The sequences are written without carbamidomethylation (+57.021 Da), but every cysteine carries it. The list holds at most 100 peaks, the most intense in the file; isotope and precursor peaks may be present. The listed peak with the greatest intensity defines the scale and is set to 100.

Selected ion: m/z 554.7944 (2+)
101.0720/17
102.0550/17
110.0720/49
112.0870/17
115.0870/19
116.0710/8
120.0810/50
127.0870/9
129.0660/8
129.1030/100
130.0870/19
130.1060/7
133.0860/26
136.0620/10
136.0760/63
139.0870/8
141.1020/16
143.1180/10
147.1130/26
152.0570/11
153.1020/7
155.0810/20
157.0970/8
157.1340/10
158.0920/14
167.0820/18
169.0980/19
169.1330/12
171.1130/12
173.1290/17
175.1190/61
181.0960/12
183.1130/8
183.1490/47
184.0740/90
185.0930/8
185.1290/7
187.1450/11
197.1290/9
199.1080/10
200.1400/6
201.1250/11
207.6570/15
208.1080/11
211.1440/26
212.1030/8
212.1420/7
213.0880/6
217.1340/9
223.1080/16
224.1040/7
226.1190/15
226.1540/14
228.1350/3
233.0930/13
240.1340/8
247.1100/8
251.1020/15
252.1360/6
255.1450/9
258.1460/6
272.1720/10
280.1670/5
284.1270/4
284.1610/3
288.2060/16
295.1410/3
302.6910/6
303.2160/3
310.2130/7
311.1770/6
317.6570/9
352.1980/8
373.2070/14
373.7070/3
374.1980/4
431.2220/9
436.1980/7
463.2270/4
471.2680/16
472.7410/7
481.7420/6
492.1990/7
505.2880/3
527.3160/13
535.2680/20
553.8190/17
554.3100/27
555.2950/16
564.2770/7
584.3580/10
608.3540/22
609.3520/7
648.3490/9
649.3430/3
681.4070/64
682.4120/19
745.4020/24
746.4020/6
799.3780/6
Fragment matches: 112.0870 is immonium R-NH3, 136.0760 is immonium Y, 158.0920 is y1-NH3, 175.1190 is y1, 223.1080 is a2, 233.0930 is b2-H2O, 251.1020 is b2, 373.2070 is y7++, 373.7070 is y7++ isotope, 436.1980 is y4, 471.2680 is y5-CH4SO, 535.2680 is y5, 648.3490 is y6, 681.4070 is y7-CH4SO, 682.4120 is y7-CH4SO isotope, 745.4020 is y7, 746.4020 is y7 isotope
Best match: YSIPIVM[Oxidation]GGR, 0.99
Mods: oxidation on M7
Theoretical neutral mass: 1107.5747 Da
Precursor mass error: -0.4 ppm
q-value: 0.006
Protein match: ATP-dependent RNA helicase ded1 (drh-9, Q9P6U9)
Residues: 223-232
Protein's organism: Neurospora crassa
Order taken from the database: Y1-S2, M7-G9

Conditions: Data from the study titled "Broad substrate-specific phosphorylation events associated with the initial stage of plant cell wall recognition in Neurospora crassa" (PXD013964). The sample was sourced from Neurospora crassa. Recorded for this sample: strain: FGSC 2489; genotype: wild type; medium: Vogel's salts, pre-grown on 2% sucrose; treatment: glucomannodextrins; dose: 2 mM; time: 2 minute; extract: IMAC phosphopeptide enrichment. Digest: trypsin. The spectra were recorded on Q Exactive.